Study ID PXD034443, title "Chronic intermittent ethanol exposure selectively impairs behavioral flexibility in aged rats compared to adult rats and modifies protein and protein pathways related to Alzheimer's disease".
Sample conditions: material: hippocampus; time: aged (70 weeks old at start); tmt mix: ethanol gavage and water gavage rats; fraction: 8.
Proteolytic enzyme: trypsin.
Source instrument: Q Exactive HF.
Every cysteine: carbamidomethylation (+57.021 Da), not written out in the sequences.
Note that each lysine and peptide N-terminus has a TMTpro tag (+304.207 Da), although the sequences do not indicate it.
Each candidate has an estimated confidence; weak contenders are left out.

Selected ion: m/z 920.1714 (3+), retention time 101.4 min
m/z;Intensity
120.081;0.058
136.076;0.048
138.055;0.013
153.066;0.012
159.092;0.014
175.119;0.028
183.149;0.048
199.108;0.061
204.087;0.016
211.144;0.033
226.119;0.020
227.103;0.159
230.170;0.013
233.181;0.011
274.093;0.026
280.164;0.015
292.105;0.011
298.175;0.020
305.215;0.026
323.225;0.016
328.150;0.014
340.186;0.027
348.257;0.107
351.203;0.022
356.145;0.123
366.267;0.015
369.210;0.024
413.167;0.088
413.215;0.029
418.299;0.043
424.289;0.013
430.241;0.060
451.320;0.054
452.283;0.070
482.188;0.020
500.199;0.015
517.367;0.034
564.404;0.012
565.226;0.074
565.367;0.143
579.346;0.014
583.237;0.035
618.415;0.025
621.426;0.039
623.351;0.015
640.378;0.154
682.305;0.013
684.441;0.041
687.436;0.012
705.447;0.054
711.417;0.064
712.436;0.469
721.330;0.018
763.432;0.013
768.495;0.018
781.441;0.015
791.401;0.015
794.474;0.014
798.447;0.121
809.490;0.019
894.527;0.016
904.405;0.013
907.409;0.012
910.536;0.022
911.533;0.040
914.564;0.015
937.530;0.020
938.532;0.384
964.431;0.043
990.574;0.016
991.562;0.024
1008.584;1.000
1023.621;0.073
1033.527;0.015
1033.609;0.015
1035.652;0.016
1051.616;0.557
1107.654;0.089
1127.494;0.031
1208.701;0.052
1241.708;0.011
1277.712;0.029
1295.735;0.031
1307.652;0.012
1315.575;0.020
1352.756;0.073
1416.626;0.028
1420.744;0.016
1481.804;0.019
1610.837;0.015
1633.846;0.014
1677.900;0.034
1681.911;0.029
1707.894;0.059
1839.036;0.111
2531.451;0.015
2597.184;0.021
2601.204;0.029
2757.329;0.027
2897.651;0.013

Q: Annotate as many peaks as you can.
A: 120.081 = immonium F | 175.119 = y(1)+ | 183.149 = LP-CO internal | 199.108 = PT internal | 211.144 = LP internal | 227.103 = PE internal | 280.164 = TVP-H2O internal | 298.175 = TVP internal | 305.215 = whole tag | 340.186 = PEL internal | 356.145 = PEE internal | 413.167 = PEEG internal | 413.215 = y(4)-NH3+ | 424.289 = a(1)+ | 430.241 = y(4)+ | 452.283 = b(1)+ | 500.199 = PEEGS internal | 565.367 = b(2)+ | 579.346 = PLSAPL internal | 623.351 = y(6)-NH3+ | 640.378 = y(6)+ | 684.441 = a(3)+ | 711.417 = y(7)+ | 712.436 = b(3)+ | 798.447 = y(8)+ | 809.490 = b(4)+ | 910.536 = a(5)+ | 911.533 = y(9)+ | 938.532 = b(5)+ | 990.574 = y(10)-H2O+ | 991.562 = y(10)-NH3+ | 1008.584 = y(10)+ | 1023.621 = a(6)+ | 1033.609 = b(6)-H2O+ | 1051.616 = b(6)+ | 1107.654 = y(11)+ | 1208.701 = y(12)+ | 1277.712 = b(8)+ | 1295.735 = y(13)+ | 1352.756 = y(14)+ | 1481.804 = y(15)+ | 1610.837 = y(16)+ | 1633.846 = b(12)-H2O+ | 1707.894 = y(17)+

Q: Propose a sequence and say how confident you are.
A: FLFPELPEEGSTVPLSAPLPTGR
Posterior probability: 99%

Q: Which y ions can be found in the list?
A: y1, y4, y6, y7, y8, y9, y10, y11, y12, y13, y14, y15, y16 and y17.